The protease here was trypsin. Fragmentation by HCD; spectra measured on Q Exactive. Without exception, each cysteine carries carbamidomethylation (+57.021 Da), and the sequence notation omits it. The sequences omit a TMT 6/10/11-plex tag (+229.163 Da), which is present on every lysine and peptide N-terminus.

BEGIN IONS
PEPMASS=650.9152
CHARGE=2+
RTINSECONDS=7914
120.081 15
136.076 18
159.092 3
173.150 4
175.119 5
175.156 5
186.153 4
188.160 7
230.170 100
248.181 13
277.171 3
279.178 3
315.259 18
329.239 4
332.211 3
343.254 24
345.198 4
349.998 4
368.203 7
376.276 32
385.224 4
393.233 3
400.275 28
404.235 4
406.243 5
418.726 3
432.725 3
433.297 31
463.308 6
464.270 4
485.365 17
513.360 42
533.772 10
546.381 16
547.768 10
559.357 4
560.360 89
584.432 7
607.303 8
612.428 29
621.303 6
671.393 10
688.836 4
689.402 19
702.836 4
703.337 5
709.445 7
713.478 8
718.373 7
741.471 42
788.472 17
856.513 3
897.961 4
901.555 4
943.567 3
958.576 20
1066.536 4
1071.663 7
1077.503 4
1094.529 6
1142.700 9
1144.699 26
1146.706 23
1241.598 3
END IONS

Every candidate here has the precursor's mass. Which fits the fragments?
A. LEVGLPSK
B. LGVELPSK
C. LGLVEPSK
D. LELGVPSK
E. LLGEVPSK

Answer C: LGLVEPSK.

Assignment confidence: 99%
Fragment assignments:
* 376.276 = y1
* 463.308 = y2
* 560.360 = y3
* 689.402 = y4
* 788.472 = y5
* 901.555 = y6
* 958.576 = y7
* 343.254 = b1
* 400.275 = b2
* 513.360 = b3
* 612.428 = b4
* 741.471 = b5
* 671.393 = y4-H2O
* 315.259 = a1
* 485.365 = a3
* 584.432 = a4
* 713.478 = a5
* 230.170 = intact tag